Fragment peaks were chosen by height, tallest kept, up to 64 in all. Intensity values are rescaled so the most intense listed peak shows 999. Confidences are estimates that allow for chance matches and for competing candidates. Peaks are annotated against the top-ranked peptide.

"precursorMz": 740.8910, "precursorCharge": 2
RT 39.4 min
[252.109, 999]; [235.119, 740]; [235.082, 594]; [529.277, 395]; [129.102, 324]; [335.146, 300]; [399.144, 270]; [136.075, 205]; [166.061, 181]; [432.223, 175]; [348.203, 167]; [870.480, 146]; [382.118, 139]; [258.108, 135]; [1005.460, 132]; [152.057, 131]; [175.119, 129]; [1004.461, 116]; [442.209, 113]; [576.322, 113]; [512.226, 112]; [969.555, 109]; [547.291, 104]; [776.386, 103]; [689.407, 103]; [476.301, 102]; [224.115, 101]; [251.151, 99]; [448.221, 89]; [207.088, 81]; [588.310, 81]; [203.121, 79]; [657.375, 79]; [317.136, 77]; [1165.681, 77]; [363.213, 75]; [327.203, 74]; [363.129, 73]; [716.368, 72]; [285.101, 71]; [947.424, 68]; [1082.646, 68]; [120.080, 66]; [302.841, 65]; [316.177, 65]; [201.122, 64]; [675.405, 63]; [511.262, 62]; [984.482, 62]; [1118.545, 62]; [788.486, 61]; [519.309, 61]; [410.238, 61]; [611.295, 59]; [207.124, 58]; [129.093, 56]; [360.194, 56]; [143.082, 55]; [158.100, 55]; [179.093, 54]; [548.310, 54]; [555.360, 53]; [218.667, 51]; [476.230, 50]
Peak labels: 136.075 is immonium Y, 224.115 is a2, 235.082 is b2-17, 252.109 is b2, 327.203 is int LVGG, 335.146 is b3-64, 348.203 is int PHL, 360.194 is int M(ox)LV, 363.213 is int KPH, 382.118 is b3-17, 399.144 is b3, 432.223 is y3, 476.301 is int KPHL, 511.262 is y4-18, 512.226 is b4, 529.277 is y4, 611.295 is b5, 657.375 is y5, 870.480 is y8, 969.555 is y9, 1082.646 is y10
Interpretation: NHM(ox)LVGGVKPHLY (very strong, 99%)
Modifications: oxidation on M3
Chemical formula: C67H105N19O17S
Theoretical neutral mass: 1479.7657 Da
Mass error: +1.2 ppm
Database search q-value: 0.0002
Protein match: Dihydroorotase (pyrC, B4EYX5)
Measured neutral mass: 1479.767 Da
Residues whose order the peaks leave open: N1-H2, G6-V8, H11-Y13

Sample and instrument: Species in the dataset: Candida albicans and Proteus mirabilis HI4320. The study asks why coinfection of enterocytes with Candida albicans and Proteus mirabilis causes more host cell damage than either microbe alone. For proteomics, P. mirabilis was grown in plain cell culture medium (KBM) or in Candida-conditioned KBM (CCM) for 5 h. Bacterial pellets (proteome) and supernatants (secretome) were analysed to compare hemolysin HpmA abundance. The sample: strain: HI4320; medium: KBM cell culture medium; treatment: none (unconditioned medium); time: 5 h. Protease used: trypsin. Mass spectrometer: Q Exactive HF.